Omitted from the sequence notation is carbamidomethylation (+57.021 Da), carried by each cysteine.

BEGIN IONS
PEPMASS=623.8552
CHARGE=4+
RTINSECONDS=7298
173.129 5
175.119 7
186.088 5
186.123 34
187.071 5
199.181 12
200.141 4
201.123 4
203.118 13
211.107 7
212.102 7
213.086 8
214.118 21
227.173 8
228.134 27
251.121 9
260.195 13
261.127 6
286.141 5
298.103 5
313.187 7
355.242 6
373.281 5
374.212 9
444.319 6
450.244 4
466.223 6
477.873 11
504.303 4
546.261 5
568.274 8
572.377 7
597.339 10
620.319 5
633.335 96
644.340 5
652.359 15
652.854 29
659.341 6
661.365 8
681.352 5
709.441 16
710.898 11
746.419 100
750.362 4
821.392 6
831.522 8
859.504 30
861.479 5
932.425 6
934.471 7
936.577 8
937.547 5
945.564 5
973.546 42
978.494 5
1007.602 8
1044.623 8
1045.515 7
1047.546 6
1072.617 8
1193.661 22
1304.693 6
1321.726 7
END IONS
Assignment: RVVYDLINVVQGEANLHQALIK
Certainty: 99%
PTMs: none
Monoisotopic mass: 2491.3911 Da
Explained intensity: 74%
Cleavages seen: 14 of 21
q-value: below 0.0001
Measured neutral mass: 2491.392 Da
Residues whose order the peaks leave open: R1-V3, Y4-D5, G12-E13, A14-L16, I21-K22
Annotated peaks:
  186.088 int(QG)
  186.123 int(NV-CO)
  187.071 int(GE)
  199.181 int(LI-CO)
  200.141 int(IN-CO)
  214.118 int(NV)
  227.173 int(LI)
  228.134 int(IN)
  260.195 y2
  313.187 int(NVV)
  355.242 b3
  373.281 y3
  444.319 y4
  450.244 int(LHQA)
  504.303 y9++
  572.377 y5
  597.339 y11++
  633.335 b5
  652.359 y12-H2O++
  652.854 y12-NH3++
  661.365 y12++
  709.441 y6
  710.898 y13++
  746.419 b6
  859.504 b7
  973.546 b8
  1007.602 y9
  1044.623 a9
  1072.617 b9
  1193.661 y11
  1304.693 y12-NH3
  1321.726 y12

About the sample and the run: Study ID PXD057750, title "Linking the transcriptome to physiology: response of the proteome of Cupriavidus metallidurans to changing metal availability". The analysed material came from Cupriavidus metallidurans CH34. Sample details: medium: Tris-buffered mineral salt medium with sodium gluconate. Protease used: trypsin. Which instrument and fragmentation? Orbitrap Exploris 480 and HCD.